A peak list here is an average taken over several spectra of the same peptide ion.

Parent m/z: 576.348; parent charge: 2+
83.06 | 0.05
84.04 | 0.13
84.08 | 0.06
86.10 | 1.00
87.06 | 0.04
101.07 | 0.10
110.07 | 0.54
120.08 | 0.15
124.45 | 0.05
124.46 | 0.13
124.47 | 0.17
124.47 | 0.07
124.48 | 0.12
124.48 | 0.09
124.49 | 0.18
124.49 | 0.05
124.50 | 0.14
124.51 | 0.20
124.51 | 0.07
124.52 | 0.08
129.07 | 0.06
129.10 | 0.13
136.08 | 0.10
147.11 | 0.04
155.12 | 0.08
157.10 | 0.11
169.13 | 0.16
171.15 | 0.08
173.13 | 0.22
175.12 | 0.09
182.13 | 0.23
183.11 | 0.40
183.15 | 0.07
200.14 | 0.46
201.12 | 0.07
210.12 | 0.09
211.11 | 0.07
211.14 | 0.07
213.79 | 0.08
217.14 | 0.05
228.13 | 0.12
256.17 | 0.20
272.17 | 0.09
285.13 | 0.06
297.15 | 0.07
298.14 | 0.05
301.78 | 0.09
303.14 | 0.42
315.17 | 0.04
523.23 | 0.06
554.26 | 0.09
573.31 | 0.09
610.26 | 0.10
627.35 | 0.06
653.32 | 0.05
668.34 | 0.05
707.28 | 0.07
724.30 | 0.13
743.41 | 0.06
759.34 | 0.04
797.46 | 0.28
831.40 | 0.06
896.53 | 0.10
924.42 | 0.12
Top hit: GVVVGLNQIPR - 99%
Formula: C51H90N16O14 | Share of listed intensity explained: 27% | Protein: Glycine betaine uptake system permease protein YehY (yehY, P33361)
Peaks accounted for:
83.06 | 0.05 unassigned
84.04 | 0.13 immonium Q-NH3
84.08 | 0.06 unassigned
86.10 | 1.00 immonium L/I
87.06 | 0.04 immonium N
101.07 | 0.10 immonium Q
110.07 | 0.54 unassigned
120.08 | 0.15 unassigned
124.45 | 0.05 unassigned
124.46 | 0.13 unassigned
124.47 | 0.17 unassigned
124.47 | 0.07 unassigned
124.48 | 0.12 unassigned
124.48 | 0.09 unassigned
124.49 | 0.18 unassigned
124.49 | 0.05 unassigned
124.50 | 0.14 unassigned
124.51 | 0.20 unassigned
124.51 | 0.07 unassigned
124.52 | 0.08 unassigned
129.07 | 0.06 unassigned
129.10 | 0.13 a2
136.08 | 0.10 unassigned
147.11 | 0.04 unassigned
155.12 | 0.08 unassigned
157.10 | 0.11 b2
169.13 | 0.16 unassigned
171.15 | 0.08 unassigned
173.13 | 0.22 unassigned
175.12 | 0.09 y1
182.13 | 0.23 unassigned
183.11 | 0.40 unassigned
183.15 | 0.07 unassigned
200.14 | 0.46 unassigned
201.12 | 0.07 unassigned
210.12 | 0.09 unassigned
211.11 | 0.07 unassigned
211.14 | 0.07 unassigned
213.79 | 0.08 unassigned
217.14 | 0.05 unassigned
228.13 | 0.12 unassigned
256.17 | 0.20 b3
272.17 | 0.09 y2
285.13 | 0.06 unassigned
297.15 | 0.07 unassigned
298.14 | 0.05 unassigned
301.78 | 0.09 unassigned
303.14 | 0.42 unassigned
315.17 | 0.04 unassigned
523.23 | 0.06 unassigned
554.26 | 0.09 unassigned
573.31 | 0.09 unassigned
610.26 | 0.10 unassigned
627.35 | 0.06 y5
653.32 | 0.05 unassigned
668.34 | 0.05 unassigned
707.28 | 0.07 unassigned
724.30 | 0.13 unassigned
743.41 | 0.06 unassigned
759.34 | 0.04 unassigned
797.46 | 0.28 y7
831.40 | 0.06 unassigned
896.53 | 0.10 y8
924.42 | 0.12 unassigned

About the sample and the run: Organism: Escherichia coli. Ions fragmented via HCD.